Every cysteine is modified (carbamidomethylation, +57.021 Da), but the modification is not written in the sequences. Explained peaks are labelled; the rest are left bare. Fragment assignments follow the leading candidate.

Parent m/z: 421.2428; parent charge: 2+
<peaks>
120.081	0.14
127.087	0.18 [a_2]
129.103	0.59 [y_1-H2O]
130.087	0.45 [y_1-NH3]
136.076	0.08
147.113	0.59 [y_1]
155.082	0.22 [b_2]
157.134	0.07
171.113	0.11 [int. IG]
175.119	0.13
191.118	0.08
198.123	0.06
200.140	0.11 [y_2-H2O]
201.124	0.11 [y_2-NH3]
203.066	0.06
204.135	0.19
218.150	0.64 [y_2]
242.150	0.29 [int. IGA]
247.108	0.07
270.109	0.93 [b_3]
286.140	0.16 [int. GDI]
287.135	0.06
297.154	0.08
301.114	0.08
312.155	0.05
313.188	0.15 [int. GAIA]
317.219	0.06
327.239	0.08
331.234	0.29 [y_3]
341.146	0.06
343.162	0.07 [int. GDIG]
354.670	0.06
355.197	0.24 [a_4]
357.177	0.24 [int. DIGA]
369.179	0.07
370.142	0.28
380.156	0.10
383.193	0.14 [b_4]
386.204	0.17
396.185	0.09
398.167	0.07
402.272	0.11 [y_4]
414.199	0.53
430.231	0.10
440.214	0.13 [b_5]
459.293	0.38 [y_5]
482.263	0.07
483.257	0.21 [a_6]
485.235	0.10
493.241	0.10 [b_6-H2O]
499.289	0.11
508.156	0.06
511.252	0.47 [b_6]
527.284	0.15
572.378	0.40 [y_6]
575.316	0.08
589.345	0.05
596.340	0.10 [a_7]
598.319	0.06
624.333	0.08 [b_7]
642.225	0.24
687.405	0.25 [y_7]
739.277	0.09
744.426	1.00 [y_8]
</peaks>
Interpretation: PGDIGAIAK, 0.99
Calculated monoisotopic mass: 840.4705 Da
Precursor error: +0.6 ppm
Backbone bonds with an ion: 8 of 8
Neutral mass: 840.471 Da

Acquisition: Taxonomy: Moorella thermoacetica ATCC 39073. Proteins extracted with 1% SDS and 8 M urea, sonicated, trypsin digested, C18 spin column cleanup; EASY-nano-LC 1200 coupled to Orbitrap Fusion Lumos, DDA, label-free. Experimental condition: strain: ATCC 39073. The digestion used trypsin. The peptide ions were fragmented by HCD; the mass spectrometer was Orbitrap Fusion Lumos.